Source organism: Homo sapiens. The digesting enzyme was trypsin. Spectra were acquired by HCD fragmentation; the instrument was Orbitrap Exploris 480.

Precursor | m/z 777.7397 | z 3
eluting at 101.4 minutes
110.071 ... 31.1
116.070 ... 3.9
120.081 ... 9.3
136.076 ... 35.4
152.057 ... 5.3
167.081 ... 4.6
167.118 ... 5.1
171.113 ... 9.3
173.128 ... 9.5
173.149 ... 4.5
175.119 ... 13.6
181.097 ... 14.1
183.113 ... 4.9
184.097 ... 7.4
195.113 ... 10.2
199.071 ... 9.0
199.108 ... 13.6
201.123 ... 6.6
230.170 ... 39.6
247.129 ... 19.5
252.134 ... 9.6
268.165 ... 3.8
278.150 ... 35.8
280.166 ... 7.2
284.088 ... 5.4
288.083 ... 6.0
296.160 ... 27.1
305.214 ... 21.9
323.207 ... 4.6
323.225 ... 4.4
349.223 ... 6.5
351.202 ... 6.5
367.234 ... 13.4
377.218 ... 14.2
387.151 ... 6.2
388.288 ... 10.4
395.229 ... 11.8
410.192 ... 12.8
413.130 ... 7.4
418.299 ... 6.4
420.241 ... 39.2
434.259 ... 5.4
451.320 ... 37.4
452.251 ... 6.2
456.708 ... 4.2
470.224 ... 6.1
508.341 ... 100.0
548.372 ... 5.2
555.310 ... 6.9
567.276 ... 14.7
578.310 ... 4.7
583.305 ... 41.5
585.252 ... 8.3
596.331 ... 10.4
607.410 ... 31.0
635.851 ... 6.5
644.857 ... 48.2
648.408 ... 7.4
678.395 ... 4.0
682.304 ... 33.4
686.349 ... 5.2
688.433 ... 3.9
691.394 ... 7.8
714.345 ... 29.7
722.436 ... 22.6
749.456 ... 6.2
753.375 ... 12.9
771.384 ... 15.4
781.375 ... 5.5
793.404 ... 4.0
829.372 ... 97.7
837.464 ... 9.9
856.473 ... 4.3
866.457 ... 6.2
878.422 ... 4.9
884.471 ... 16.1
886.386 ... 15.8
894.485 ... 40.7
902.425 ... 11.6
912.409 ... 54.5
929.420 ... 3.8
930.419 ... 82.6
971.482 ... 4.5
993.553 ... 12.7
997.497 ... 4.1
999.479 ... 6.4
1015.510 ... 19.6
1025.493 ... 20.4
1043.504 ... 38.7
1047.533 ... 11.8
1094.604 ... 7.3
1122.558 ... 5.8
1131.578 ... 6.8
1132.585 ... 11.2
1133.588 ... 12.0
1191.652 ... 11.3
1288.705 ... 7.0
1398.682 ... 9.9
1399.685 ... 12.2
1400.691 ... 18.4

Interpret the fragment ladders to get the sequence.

Precursor: m/z 777.7397; charge: 3+; neutral mass: 2330.197 Da.

Stepping through the y ions from the C-terminus, beginning from water plus a proton (19.018):
y1 451.320: +432.302 = K(+304.21)
y2 508.341: +57.021 = G
y3 607.410: +99.069 = V
y4 722.436: +115.026 = D
y5 837.464: +115.028 = D
y6 894.485: +57.021 = G
y7 993.553: +99.068 = V
y8 1094.604: +101.051 = T
y9 1191.652: +97.048 = P
y10 1288.705: +97.053 = P
From the last y ion to the whole peptide (MH+): 1042.50 = an unread stretch

The b ions, taken from the N-terminus, build up from a proton (1.007):
b1 420.241: +419.234 = D with the terminal +304.21
b2 583.305: +163.064 = Y
b3 714.345: +131.040 = M
b4 829.372: +115.027 = D
b5 930.419: +101.047 = T
b6 1043.504: +113.085 = L/I

Spectrum assigned to (+304.21)-DYMDTLPPTVGDDVGK(+304.21) (calc. 2330.196 Da). Telling L from I takes more than these masses.

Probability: 99%
Fragment matches: 136.076 = immonium Y, 167.118 = internal PP-CO, 171.113 = internal PT-CO, 173.128 = internal TV-CO, 181.097 = internal PT-H2O, 183.113 = internal TV-H2O, 195.113 = internal PP, 199.108 = internal PT, 201.123 = internal TV, 278.150 = internal PPT-H2O, 288.083 = internal GDD, 296.160 = internal PPT, 305.214 = cleaved tag, 387.151 = internal VGDD, 395.229 = internal PPTV, 420.241 = b_1, 451.320 = y_1, 452.251 = internal PPTVG, 470.224 = internal PTVGD, 508.341 = y_2, 555.310 = a_2, 567.276 = internal PPTVGD, 583.305 = b_2, 585.252 = internal PTVGDD, 596.331 = y_9 2+, 607.410 = y_3, 635.851 = y_10-H2O 2+, 644.857 = y_10 2+, 686.349 = a_3, 714.345 = b_3, 722.436 = y_4, 829.372 = b_4, 837.464 = y_5, 894.485 = y_6, 902.425 = a_5, 912.409 = b_5-H2O, 930.419 = b_5, 993.553 = y_7, 1015.510 = a_6, 1025.493 = b_6-H2O, 1043.504 = b_6, 1094.604 = y_8, 1191.652 = y_9, 1288.705 = y_10